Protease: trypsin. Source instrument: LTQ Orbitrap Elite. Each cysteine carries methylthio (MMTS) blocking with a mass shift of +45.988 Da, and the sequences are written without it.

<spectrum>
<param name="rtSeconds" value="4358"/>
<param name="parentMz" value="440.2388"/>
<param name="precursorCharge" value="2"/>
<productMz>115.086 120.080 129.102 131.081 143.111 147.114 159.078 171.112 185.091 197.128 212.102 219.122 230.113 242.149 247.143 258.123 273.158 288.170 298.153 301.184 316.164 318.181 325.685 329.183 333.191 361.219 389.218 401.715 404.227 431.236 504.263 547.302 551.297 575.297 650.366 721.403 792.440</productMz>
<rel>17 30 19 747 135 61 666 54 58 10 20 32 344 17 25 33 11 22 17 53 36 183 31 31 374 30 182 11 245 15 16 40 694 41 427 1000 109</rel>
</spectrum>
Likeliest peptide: SAAVFAWK 0.99
Calculated monoisotopic mass: 878.4650 Da | Explained intensity: 93% | Bond coverage: 7 of 7 | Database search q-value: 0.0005 | Order taken from the database: none
Fragment ions:
120.080	imm. F
129.102	y1-H2O
131.081	a2
147.114	y1
159.078	b2
171.112	internal AV
212.102	b3-H2O
230.113	b3
242.149	internal AAV
247.143	internal VF
258.123	internal AW
301.184	a4
316.164	y2-NH3
318.181	internal AVF
325.685	y5(2+)
329.183	b4
333.191	y2
389.218	internal AAVF
404.227	y3
431.236	precursor-H2O(2+)
504.263	internal VFAW
551.297	y4
650.366	y5
721.403	y6
792.440	y7